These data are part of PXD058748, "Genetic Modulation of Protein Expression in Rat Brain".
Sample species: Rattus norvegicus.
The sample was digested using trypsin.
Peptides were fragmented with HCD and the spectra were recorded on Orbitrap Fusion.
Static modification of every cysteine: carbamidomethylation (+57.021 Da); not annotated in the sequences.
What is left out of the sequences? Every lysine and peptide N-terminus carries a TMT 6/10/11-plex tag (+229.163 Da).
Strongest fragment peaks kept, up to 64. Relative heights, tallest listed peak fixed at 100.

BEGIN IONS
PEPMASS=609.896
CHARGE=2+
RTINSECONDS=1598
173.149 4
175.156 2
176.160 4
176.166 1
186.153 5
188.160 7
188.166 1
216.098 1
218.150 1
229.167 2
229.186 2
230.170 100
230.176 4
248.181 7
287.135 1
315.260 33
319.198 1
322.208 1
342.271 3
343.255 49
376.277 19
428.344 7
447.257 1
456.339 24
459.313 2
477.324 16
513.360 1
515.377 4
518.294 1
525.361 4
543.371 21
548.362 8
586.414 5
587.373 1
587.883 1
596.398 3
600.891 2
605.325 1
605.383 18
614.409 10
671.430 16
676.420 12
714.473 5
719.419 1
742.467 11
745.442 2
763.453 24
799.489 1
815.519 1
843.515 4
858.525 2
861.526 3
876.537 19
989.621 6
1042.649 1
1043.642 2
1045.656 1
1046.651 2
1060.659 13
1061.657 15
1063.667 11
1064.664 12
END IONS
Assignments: [(376.277, "y1 +K"), (477.324, "y2 +T"), (548.362, "y3 +A"), (605.383, "y4 +G"), (676.420, "y5 +A"), (763.453, "y6 +S"), (876.537, "y7 +L"), (343.255, "b1 +L"), (456.339, "b2 +L"), (543.371, "b3 +S"), (614.409, "b4 +A"), (671.430, "b5 +G"), (742.467, "b6 +A"), (843.515, "b7 +T"), (459.313, "y2-H2O"), (587.373, "y4-H2O"), (745.442, "y6-H2O"), (858.525, "y7-H2O"), (525.361, "b3-H2O"), (596.398, "b4-H2O"), (315.260, "a1"), (428.344, "a2"), (515.377, "a3"), (586.414, "a4"), (714.473, "a6"), (815.519, "a7"), (600.891, "precursor-H2O++"), (216.098, "internal-SAG"), (287.135, "internal-SAGA"), (230.170, "cleaved tag")]
Rank 1: LLSAGATK
Match probability: 99%
Chemical formula: C49[13C]8H101N11[15N]2O15
Bond coverage: 7 of 7
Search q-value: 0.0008
Organism: Rattus norvegicus
Measured neutral mass: 1217.777 Da
Residues whose order the peaks leave open: none